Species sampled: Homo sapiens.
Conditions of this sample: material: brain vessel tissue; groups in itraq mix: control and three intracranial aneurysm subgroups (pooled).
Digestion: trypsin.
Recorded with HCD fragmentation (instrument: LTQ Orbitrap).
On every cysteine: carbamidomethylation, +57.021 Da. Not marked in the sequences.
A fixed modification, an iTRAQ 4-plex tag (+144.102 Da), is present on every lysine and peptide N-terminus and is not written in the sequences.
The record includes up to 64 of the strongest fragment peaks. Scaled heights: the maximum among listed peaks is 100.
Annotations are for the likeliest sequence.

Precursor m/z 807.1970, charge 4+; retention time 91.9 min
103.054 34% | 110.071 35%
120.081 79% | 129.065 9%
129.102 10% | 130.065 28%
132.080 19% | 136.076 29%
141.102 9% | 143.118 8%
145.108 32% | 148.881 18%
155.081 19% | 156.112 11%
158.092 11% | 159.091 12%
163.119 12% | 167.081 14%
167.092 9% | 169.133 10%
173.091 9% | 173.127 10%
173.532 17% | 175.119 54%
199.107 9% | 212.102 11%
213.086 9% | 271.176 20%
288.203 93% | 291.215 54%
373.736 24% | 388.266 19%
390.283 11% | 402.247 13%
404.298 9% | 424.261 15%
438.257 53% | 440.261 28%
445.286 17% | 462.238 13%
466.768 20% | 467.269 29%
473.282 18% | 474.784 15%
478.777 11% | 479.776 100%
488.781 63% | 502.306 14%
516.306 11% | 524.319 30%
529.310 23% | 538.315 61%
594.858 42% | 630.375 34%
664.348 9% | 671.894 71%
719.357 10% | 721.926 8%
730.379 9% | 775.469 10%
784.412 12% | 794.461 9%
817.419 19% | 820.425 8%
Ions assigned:
175.119  y1 +R
288.203  y2 +L
730.379  y6
817.419  y7 +S
784.412  y14^2
373.736  b4^2
438.257  b5^2 +E
488.781  b6^2 +T
538.315  b7^2 +V
594.858  b8^2 +L
630.375  b9^2 +A
794.461  b12^2 +TVQ
158.092  y1-17
271.176  y2-17
719.357  y13-17^2
479.776  b6-18^2
529.310  b7-18^2
671.894  b10-18^2
721.926  b11-17^2
155.081  int(AT-18)
173.091  int(AT)
402.247  int(KE)
110.071  immonium H
145.108  whole tag
Best candidate: LSKEETVLATVQALQTASHLSQQADLR (probable, 90%)
Modifications: only the fixed ones | Calculated monoisotopic mass: 3224.7608 Da | Backbone bonds with an ion: 12 of 26 | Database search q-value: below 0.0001 | Precursor neutral mass: 3224.759 Da | Order not fixed by the main ion series: L1-E4, T10-Q12, L14-L20, Q22-D25